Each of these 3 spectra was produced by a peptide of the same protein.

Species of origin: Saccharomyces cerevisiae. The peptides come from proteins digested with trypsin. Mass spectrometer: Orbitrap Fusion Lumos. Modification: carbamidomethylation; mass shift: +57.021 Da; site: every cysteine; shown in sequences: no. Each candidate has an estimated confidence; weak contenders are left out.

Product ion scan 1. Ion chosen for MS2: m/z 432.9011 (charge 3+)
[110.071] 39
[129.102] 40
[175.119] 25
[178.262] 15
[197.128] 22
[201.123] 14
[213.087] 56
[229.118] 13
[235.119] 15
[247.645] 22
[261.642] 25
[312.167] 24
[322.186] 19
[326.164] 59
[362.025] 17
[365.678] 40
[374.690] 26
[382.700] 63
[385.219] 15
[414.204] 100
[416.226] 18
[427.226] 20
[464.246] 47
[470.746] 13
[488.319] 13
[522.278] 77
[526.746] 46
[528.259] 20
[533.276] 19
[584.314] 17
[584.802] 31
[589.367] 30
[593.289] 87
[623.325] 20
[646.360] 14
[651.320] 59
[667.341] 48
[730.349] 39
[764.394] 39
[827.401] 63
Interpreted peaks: 110.071 immonium H, 175.119 y1, 365.678 y6(2+), 414.204 y7(2+), 427.226 prec-NH3(3+), 464.246 y4, 470.746 y8(2+), 528.259 y9(2+), 584.802 y10(2+), 593.289 y5, 730.349 y6, 827.401 y7
Proposed peptide: KLDLPHESTTR - 0.99

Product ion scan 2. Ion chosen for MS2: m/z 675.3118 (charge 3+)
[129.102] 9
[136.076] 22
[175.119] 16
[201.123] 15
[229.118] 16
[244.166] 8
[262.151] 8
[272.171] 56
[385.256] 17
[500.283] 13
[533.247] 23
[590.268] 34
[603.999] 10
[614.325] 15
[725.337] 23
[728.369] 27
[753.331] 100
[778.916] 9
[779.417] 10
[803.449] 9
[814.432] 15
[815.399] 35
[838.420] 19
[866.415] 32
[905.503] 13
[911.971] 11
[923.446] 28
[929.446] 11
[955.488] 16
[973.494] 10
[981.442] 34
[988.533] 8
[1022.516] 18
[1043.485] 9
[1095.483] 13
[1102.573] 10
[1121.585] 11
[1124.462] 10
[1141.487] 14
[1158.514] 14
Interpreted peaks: 136.076 immonium Y, 175.119 y1, 201.123 internal-ID-CO, 229.118 internal-ID, 272.171 y2, 385.256 y3, 500.283 y4, 533.247 b4, 590.268 b5, 614.325 y5, 725.337 a6, 728.369 y6, 753.331 b6, 815.399 y7, 838.420 a7, 866.415 b7, 929.446 y8, 981.442 b8, 1043.485 y9, 1095.483 b9, 1141.487 y10-NH3, 1158.514 y10
Proposed peptide: RFNDGYIDNNSNNDIPR - 0.99

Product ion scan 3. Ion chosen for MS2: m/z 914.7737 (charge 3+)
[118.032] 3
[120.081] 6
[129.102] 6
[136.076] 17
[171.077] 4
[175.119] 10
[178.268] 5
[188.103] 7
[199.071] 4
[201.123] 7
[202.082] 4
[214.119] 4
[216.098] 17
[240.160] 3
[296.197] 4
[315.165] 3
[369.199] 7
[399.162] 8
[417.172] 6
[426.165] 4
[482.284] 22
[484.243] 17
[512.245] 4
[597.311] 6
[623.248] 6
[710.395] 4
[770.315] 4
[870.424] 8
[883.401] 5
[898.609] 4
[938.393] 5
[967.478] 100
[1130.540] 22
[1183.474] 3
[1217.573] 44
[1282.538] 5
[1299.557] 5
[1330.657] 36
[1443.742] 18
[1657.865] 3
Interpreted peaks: 120.081 immonium F, 136.076 immonium Y, 175.119 y1, 188.103 a2, 199.071 b2-NH3, 201.123 internal-SL, 202.082 internal-NS, 214.119 internal-NV, 216.098 b2, 315.165 internal-NSL, 369.199 y3, 399.162 b4-H2O, 417.172 b4, 426.165 internal-FDY, 482.284 y4, 484.243 y8(2+), 512.245 b5-H2O, 597.311 y5, 710.395 y6, 870.424 y7, 938.393 b8-NH3, 967.478 y8, 1130.540 y9, 1183.474 b10-NH3, 1217.573 y10, 1282.538 b11-NH3, 1299.557 b11, 1330.657 y11, 1443.742 y12
Proposed peptide: NTNSLFDYMNVILSYPCLDIGHR - 0.99

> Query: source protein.
Heme-responsive zinc finger transcription factor HAP1 (HAP1, P0CE41).